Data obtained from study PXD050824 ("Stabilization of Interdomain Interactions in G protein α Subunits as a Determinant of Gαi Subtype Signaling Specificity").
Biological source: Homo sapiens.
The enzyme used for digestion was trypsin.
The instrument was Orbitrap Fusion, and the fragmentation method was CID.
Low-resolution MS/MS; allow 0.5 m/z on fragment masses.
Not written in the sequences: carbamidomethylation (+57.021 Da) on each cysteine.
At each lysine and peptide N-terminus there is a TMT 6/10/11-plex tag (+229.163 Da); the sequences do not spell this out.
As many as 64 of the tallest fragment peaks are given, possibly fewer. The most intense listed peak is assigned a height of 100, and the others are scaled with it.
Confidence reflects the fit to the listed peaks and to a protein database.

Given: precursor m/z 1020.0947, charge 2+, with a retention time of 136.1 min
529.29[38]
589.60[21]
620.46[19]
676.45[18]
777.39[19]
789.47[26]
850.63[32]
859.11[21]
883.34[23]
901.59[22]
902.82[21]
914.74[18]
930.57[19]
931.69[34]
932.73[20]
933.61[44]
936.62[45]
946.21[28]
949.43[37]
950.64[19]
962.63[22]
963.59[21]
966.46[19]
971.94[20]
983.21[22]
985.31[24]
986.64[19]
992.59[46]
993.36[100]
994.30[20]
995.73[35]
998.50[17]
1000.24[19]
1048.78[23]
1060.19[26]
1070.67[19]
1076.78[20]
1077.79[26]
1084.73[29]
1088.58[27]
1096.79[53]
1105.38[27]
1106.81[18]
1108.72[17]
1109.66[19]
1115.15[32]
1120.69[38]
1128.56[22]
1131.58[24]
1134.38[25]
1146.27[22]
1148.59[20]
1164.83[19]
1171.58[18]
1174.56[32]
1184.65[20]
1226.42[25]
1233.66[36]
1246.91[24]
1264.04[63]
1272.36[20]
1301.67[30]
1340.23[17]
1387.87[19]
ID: GIEFTTASTLSLVNK [fairly high, 90%]
Mods: only the fixed ones | Precursor error: +1.6 ppm | Matched intensity: 9% | From protein: Protein SON (SON, P18583) | Neutral mass: 2038.175 Da
Fragment annotation: y3 589.60 | y5 789.47 | b3 529.29 | b4 676.45 | b5 777.39 | b7 949.43